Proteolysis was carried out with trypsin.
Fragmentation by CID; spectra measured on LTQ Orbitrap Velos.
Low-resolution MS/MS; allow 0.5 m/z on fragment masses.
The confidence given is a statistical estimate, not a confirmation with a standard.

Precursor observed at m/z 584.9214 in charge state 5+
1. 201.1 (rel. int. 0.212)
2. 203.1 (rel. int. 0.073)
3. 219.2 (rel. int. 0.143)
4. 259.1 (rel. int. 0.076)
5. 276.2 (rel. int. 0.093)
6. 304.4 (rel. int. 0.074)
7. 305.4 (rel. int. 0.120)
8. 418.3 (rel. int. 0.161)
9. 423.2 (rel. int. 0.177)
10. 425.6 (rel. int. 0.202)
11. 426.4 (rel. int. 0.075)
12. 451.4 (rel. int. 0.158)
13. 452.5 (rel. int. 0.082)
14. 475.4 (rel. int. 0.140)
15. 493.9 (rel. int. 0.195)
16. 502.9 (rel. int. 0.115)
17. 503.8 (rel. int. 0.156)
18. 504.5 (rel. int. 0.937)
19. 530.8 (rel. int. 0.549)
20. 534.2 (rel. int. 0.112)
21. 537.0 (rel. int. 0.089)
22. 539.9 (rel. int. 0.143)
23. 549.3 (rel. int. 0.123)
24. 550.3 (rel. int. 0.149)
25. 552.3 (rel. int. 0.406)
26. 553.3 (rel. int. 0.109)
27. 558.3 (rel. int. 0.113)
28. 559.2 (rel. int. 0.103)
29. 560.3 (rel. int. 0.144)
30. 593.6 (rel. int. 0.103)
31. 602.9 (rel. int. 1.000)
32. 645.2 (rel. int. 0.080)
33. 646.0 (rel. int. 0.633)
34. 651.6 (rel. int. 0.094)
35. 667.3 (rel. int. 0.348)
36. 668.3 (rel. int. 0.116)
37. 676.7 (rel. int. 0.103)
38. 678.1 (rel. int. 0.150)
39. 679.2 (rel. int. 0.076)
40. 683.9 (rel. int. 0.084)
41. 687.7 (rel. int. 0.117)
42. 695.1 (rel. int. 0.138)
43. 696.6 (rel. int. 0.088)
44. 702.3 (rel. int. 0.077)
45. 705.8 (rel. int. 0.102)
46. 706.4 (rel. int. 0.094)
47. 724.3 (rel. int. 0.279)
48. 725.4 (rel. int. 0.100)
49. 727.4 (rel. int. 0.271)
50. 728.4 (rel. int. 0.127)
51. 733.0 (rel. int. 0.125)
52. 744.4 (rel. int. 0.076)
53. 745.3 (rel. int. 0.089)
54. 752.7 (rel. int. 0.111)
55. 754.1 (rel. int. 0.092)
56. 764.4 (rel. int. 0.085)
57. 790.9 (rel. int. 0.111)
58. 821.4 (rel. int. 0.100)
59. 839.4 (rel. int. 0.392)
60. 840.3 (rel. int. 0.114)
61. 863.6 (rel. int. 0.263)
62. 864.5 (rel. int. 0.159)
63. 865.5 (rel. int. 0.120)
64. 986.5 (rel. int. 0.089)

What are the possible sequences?
[iTRAQ8plex]-IK[iTRAQ8plex]VEK[iTRAQ8plex]PVVEM[Oxidation]DGDEM[Oxidation]TR
Confidence: 99%

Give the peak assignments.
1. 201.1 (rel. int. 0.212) [unassigned]
2. 203.1 (rel. int. 0.073) [y(3)-H2O++]
3. 219.2 (rel. int. 0.143) [unassigned]
4. 259.1 (rel. int. 0.076) [y(2)-NH3]
5. 276.2 (rel. int. 0.093) [y(2)]
6. 304.4 (rel. int. 0.074) [unassigned]
7. 305.4 (rel. int. 0.120) [unassigned]
8. 418.3 (rel. int. 0.161) [b(1)]
9. 423.2 (rel. int. 0.177) [y(3)]
10. 425.6 (rel. int. 0.202) [unassigned]
11. 426.4 (rel. int. 0.075) [unassigned]
12. 451.4 (rel. int. 0.158) [unassigned]
13. 452.5 (rel. int. 0.082) [unassigned]
14. 475.4 (rel. int. 0.140) [b(3)++]
15. 493.9 (rel. int. 0.195) [y(8)++]
16. 502.9 (rel. int. 0.115) [unassigned]
17. 503.8 (rel. int. 0.156) [unassigned]
18. 504.5 (rel. int. 0.937) [unassigned]
19. 530.8 (rel. int. 0.549) [unassigned]
20. 534.2 (rel. int. 0.112) [unassigned]
21. 537.0 (rel. int. 0.089) [unassigned]
22. 539.9 (rel. int. 0.143) [b(4)++]
23. 549.3 (rel. int. 0.123) [unassigned]
24. 550.3 (rel. int. 0.149) [unassigned]
25. 552.3 (rel. int. 0.406) [y(4)]
26. 553.3 (rel. int. 0.109) [y(4) M+1]
27. 558.3 (rel. int. 0.113) [y(9)++]
28. 559.2 (rel. int. 0.103) [unassigned]
29. 560.3 (rel. int. 0.144) [unassigned]
30. 593.6 (rel. int. 0.103) [unassigned]
31. 602.9 (rel. int. 1.000) [b(8)+++]
32. 645.2 (rel. int. 0.080) [unassigned]
33. 646.0 (rel. int. 0.633) [b(9)+++]
34. 651.6 (rel. int. 0.094) [unassigned]
35. 667.3 (rel. int. 0.348) [y(5)]
36. 668.3 (rel. int. 0.116) [y(5) M+1]
37. 676.7 (rel. int. 0.103) [unassigned]
38. 678.1 (rel. int. 0.150) [unassigned]
39. 679.2 (rel. int. 0.076) [unassigned]
40. 683.9 (rel. int. 0.084) [unassigned]
41. 687.7 (rel. int. 0.117) [unassigned]
42. 695.1 (rel. int. 0.138) [unassigned]
43. 696.6 (rel. int. 0.088) [unassigned]
44. 702.3 (rel. int. 0.077) [unassigned]
45. 705.8 (rel. int. 0.102) [y(12)++]
46. 706.4 (rel. int. 0.094) [unassigned]
47. 724.3 (rel. int. 0.279) [y(6)]
48. 725.4 (rel. int. 0.100) [y(6) M+1]
49. 727.4 (rel. int. 0.271) [unassigned]
50. 728.4 (rel. int. 0.127) [unassigned]
51. 733.0 (rel. int. 0.125) [unassigned]
52. 744.4 (rel. int. 0.076) [unassigned]
53. 745.3 (rel. int. 0.089) [unassigned]
54. 752.7 (rel. int. 0.111) [unassigned]
55. 754.1 (rel. int. 0.092) [unassigned]
56. 764.4 (rel. int. 0.085) [unassigned]
57. 790.9 (rel. int. 0.111) [unassigned]
58. 821.4 (rel. int. 0.100) [y(7)-H2O]
59. 839.4 (rel. int. 0.392) [y(7)]
60. 840.3 (rel. int. 0.114) [y(7) M+1]
61. 863.6 (rel. int. 0.263) [unassigned]
62. 864.5 (rel. int. 0.159) [unassigned]
63. 865.5 (rel. int. 0.120) [unassigned]
64. 986.5 (rel. int. 0.089) [y(8) or y(14)++]

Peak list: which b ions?
b1, b3, b4, b8 and b9.